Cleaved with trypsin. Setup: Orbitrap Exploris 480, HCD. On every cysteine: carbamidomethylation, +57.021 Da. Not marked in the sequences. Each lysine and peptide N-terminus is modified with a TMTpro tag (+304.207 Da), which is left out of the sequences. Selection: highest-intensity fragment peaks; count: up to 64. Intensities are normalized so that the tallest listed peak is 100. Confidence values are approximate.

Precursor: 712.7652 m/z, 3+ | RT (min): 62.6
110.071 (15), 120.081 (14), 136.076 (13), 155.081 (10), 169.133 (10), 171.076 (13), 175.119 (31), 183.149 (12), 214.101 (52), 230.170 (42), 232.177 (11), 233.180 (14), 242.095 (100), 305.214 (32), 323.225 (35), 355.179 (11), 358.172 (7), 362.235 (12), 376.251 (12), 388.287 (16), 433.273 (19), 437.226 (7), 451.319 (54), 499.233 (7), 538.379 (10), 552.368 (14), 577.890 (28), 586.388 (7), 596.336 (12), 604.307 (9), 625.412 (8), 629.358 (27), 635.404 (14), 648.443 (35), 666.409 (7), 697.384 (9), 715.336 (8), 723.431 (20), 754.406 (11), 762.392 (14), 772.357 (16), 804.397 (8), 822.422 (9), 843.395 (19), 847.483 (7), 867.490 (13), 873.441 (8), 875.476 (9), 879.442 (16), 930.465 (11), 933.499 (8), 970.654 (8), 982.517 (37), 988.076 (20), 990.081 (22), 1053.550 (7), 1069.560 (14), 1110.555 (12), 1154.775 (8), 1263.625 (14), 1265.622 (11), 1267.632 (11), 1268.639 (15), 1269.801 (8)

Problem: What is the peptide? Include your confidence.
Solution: QYTGIN[Deamidated]AISKK
Confidence in the match: near certain, 99%

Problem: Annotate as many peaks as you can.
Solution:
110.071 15 ?
120.081 14 ?
136.076 13 Imm-Y
155.081 10 ?
169.133 10 ?
171.076 13 ?
175.119 31 ?
183.149 12 ?
214.101 52 ?
230.170 42 ?
232.177 11 ?
233.180 14 ?
242.095 100 ?
305.214 32 cleaved tag
323.225 35 ?
355.179 11 ?
358.172 7 ?
362.235 12 ?
376.251 12 ?
388.287 16 ?
433.273 19 b1
437.226 7 ?
451.319 54 y1
499.233 7 ?
538.379 10 ?
552.368 14 ?
577.890 28 y5^2
586.388 7 ?
596.336 12 b2
604.307 9 ?
625.412 8 ?
629.358 27 ?
635.404 14 y6^2
648.443 35 ?
666.409 7 ?
697.384 9 b3
715.336 8 ?
723.431 20 ?
754.406 11 b4
762.392 14 ?
772.357 16 ?
804.397 8 ?
822.422 9 ?
843.395 19 ?
847.483 7 ?
867.490 13 b5
873.441 8 ?
875.476 9 ?
879.442 16 ?
930.465 11 ?
933.499 8 ?
970.654 8 y3
982.517 37 b6
988.076 20 ?
990.081 22 ?
1053.550 7 b7
1069.560 14 ?
1110.555 12 ?
1154.775 8 y5
1263.625 14 ?
1265.622 11 ?
1267.632 11 ?
1268.639 15 ?
1269.801 8 y6

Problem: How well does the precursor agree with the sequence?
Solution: -1.6 ppm, based on a calculated m/z of 712.7663.